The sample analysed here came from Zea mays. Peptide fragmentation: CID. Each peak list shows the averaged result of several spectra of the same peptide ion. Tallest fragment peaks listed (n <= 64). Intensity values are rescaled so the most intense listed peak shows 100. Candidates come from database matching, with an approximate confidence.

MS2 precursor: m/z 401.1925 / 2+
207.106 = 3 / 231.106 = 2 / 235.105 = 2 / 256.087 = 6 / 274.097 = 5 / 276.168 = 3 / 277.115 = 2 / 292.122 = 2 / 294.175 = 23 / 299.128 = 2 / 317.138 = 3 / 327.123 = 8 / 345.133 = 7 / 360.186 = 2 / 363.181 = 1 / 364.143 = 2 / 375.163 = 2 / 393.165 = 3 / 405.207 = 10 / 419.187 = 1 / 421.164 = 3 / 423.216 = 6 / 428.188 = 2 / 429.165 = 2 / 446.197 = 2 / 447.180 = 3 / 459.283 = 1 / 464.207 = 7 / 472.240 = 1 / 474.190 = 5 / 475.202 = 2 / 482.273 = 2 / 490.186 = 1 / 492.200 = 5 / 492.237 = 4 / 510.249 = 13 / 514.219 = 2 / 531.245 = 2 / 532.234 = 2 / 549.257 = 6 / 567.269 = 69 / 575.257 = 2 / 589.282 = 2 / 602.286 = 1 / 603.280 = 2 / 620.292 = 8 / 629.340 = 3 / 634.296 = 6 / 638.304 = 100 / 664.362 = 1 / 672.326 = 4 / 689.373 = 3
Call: YAGSEFK, probability 99%
Explained intensity: 76%
Peak annotations:
207.106 = 3 = a(2) / 231.106 = 2 = ? / 235.105 = 2 = b(2) / 256.087 = 6 = internal GSE-H2O / 274.097 = 5 = internal GSE / 276.168 = 3 = y(2)-H2O / 277.115 = 2 = internal EF / 292.122 = 2 = b(3) / 294.175 = 23 = y(2) / 299.128 = 2 = ? / 317.138 = 3 = ? / 327.123 = 8 = ? / 345.133 = 7 = internal AGSE / 360.186 = 2 = ? / 363.181 = 1 = ? / 364.143 = 2 = internal SEF / 375.163 = 2 = ? / 393.165 = 3 = ? / 405.207 = 10 = y(3)-H2O / 419.187 = 1 = ? / 421.164 = 3 = internal GSEF / 423.216 = 6 = y(3) / 428.188 = 2 = ? / 429.165 = 2 = ? / 446.197 = 2 = ? / 447.180 = 3 = ? / 459.283 = 1 = ? / 464.207 = 7 = ? / 472.240 = 1 = ? / 474.190 = 5 = ? / 475.202 = 2 = ? / 482.273 = 2 = ? / 490.186 = 1 = b(5)-H2O / 492.200 = 5 = ? / 492.237 = 4 = y(4)-H2O / 510.249 = 13 = y(4) / 514.219 = 2 = ? / 531.245 = 2 = ? / 532.234 = 2 = ? / 549.257 = 6 = y(5)-H2O / 567.269 = 69 = y(5) / 575.257 = 2 = ? / 589.282 = 2 = ? / 602.286 = 1 = ? / 603.280 = 2 = ? / 620.292 = 8 = y(6)-H2O / 629.340 = 3 = ? / 634.296 = 6 = ? / 638.304 = 100 = y(6) / 664.362 = 1 = ? / 672.326 = 4 = ? / 689.373 = 3 = ?